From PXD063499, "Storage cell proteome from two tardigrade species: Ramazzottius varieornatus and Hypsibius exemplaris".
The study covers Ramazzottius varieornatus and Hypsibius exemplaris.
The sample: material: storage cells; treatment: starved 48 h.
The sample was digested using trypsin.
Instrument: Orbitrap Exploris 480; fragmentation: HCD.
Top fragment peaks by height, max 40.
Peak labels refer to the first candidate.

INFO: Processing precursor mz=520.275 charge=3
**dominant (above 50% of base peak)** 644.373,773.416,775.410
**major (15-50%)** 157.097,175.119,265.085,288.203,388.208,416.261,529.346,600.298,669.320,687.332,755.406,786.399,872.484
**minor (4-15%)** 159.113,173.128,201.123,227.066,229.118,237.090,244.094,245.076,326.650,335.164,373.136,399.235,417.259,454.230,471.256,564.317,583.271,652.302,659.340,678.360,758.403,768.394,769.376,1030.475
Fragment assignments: 175.119 = y_1; 288.203 = y_2; 416.261 = y_3; 529.346 = y_4; 644.373 = y_5; 773.416 = y_6; 872.484 = y_7; 471.256 = b_4; 600.298 = b_5; 687.332 = b_6; 786.399 = b_7; 1030.475 = b_9; 399.235 = y_3-NH3; 755.406 = y_6-H2O; 454.230 = b_4-NH3; 583.271 = b_5-NH3; 669.320 = b_6-H2O; 335.164 = b_6-H2O^2; 768.394 = b_7-H2O; 769.376 = b_7-NH3; 659.340 = a_6; 758.403 = a_7; 201.123 = VE-CO internal; 227.066 = ED-H2O internal; 229.118 = VE internal; 244.094 = EN internal; 245.076 = ED internal; 373.136 = ENE internal
Peptide call: KVENESVEDLQLR, 99%
Molecular formula: C65H111N19O25 | Share of listed intensity explained: 77% | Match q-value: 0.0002 | From protein: Trifunctional enzyme subunit alpha, mitochondrial (RvY_16935-1, A0A1D1W0A0) | Residues: 680-692 | Protein's organism: Ramazzottius varieornatus | Neutral mass: 1557.803 Da | Residues the ladder does not order: K1-N4